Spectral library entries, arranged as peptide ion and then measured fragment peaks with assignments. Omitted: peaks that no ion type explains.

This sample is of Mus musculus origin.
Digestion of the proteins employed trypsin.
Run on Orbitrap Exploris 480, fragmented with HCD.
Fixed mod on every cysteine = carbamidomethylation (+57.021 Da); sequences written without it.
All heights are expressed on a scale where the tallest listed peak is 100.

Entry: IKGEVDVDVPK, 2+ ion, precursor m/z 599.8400
129.102 | 100% (y1-H2O); 130.086 | 1% (y1-NH3); 147.113 | 5% (y1); 225.159 | 2% (b2-NH3); 226.155 | 5% (y2-H2O)
242.187 | 11% (b2); 244.166 | 34% (y2); 286.141 | 1% (int(GEV)); 315.168 | 1% (int(KGE)); 343.234 | 8% (y3)
401.165 | 2% (int(GEVD)); 428.250 | 2% (b4); 527.320 | 1% (b5); 534.782 | 3% (y10-NH3^2+); 543.296 | 38% (y10^2+)
557.333 | 4% (y5); 590.830 | 2% (p-H2O^2+); 642.349 | 3% (b6); 672.358 | 5% (y6); 741.414 | 2% (b7)
771.427 | 6% (y7); 856.442 | 7% (b8); 900.470 | 3% (y8); 927.517 | 2% (a9); 939.474 | 1% (y9-H2O)
955.512 | 9% (b9); 957.490 | 62% (y9); 1085.593 | 3% (y10)
Confidence in the match: 99%

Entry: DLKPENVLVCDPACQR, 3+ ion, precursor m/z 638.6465
133.043 | 10% (C(cam) immonium); 169.098 | 4% (int(PA)); 175.119 | 7% (y1); 201.124 | 8% (a2); 260.107 | 4% (int(VC))
276.066 | 10% (int(CD)); 316.151 | 22% (y5^2+); 398.713 | 6% (b7^2+); 440.214 | 11% (int(PENV)); 534.241 | 9% (y4)
631.299 | 100% (y5); 652.365 | 4% (int(PENVLV)); 697.348 | 31% (b6); 746.323 | 25% (y6); 779.398 | 7% (b7-NH3)
796.422 | 60% (b7); 892.486 | 6% (b8-NH3); 906.355 | 49% (y7); 909.513 | 28% (b8); 1005.427 | 32% (y8)
1008.587 | 7% (b9); 1118.492 | 6% (y9)
Confidence in the match: 99%

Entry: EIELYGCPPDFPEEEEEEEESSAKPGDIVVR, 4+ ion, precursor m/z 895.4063
120.081 | 25% (F immonium); 133.042 | 5% (C(cam) immonium); 136.076 | 7% (Y immonium); 215.140 | 16% (a2); 225.125 | 4% (b2-H2O)
227.104 | 9% (int(PE)); 243.134 | 12% (b2); 259.093 | 8% (int(EE)); 310.140 | 26% (int(PPD)); 354.167 | 12% (b3-H2O)
372.177 | 16% (b3); 457.208 | 14% (int(PPDF)); 467.253 | 13% (b4-H2O); 485.261 | 10% (b4); 486.340 | 10% (y4)
564.824 | 6% (y11^2+); 630.314 | 6% (b5-H2O); 648.326 | 4% (b5); 687.336 | 4% (b6-H2O); 693.862 | 6% (y13^2+)
705.348 | 4% (b6); 753.353 | 37% (y20^3+); 755.441 | 49% (y7); 758.386 | 7% (y14^2+); 802.372 | 18% (y21^3+)
822.905 | 9% (y15^2+); 823.414 | 11% (y15^2+ iso1); 865.387 | 22% (b7); 883.535 | 8% (y8); 887.428 | 14% (y16^2+)
905.416 | 100% (y24^3+); 951.950 | 16% (y17^2+); 1016.475 | 15% (y18^2+); 1081.003 | 12% (y19^2+); 1121.005 | 7% (y20-NH3^2+)
1129.528 | 64% (y20^2+); 1203.057 | 7% (y21^2+); 1203.557 | 12% (y21^2+ iso1); 1260.557 | 7% (y22^2+); 1309.100 | 17% (y23^2+)
1321.590 | 8% (b11); 1357.614 | 14% (y24^2+)
Confidence in the match: 99%

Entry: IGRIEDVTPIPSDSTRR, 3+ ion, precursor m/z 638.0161
173.129 | 11% (int(VT-CO)); 175.119 | 19% (y1); 183.112 | 8% (int(VT-H2O)); 183.149 | 14% (int(PI-CO)); 201.124 | 10% (int(VT))
211.145 | 9% (int(PI)); 260.153 | 82% (y4^2+); 317.667 | 19% (y5^2+); 344.146 | 8% (int(EDV)); 409.709 | 100% (y7^2+)
433.742 | 16% (b8-H2O^2+); 442.746 | 16% (b8^2+); 482.264 | 9% (b9-H2O^2+); 491.274 | 23% (b9^2+); 514.777 | 28% (y9^2+)
519.297 | 12% (y4); 614.841 | 14% (y11^2+); 617.298 | 9% (y5-NH3); 632.011 | 12% (p-H2O^3+); 634.326 | 8% (y5)
684.363 | 28% (b6); 721.358 | 9% (y6); 783.434 | 16% (b7); 800.405 | 36% (y7-H2O); 818.409 | 76% (y7)
866.471 | 30% (b8-H2O); 884.487 | 56% (b8); 1066.627 | 14% (a10); 1094.613 | 41% (b10)
Confidence in the match: 99%